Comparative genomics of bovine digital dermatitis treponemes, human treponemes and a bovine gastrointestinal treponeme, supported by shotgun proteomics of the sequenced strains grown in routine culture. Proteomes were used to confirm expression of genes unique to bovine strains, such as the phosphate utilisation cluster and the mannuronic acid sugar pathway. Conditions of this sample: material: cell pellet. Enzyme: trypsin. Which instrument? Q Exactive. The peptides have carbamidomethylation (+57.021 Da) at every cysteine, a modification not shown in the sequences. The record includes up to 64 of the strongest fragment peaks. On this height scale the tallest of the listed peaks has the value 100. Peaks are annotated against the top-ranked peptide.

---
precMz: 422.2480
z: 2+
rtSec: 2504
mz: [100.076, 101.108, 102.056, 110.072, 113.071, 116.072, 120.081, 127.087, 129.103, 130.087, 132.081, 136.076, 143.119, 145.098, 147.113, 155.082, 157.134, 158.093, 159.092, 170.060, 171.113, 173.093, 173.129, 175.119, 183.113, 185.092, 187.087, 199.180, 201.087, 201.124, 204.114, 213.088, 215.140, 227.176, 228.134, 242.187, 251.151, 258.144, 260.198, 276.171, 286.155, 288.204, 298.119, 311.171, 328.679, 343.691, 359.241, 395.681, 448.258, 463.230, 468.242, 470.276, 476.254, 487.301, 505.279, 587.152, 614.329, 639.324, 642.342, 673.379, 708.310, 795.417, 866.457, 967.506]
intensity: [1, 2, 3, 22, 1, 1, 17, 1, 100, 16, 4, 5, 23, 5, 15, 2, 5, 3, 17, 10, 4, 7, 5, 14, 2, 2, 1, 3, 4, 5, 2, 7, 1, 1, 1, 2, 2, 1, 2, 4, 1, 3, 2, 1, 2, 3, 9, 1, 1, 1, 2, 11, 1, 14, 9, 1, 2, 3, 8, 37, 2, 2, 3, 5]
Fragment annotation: 175.119: y1, 288.204: y2, 359.241: y3, 487.301: y4, 673.379: y5, 171.113: b2, 158.093: y1-NH3, 470.276: y4-NH3, 328.679: y5-NH3²⁺, 143.119: a2, 159.092: W immonium
Top candidate: AVWQALR
Conf.: very high
Measured neutral mass: 842.481 Da
Residues whose order the peaks leave open: A1-V2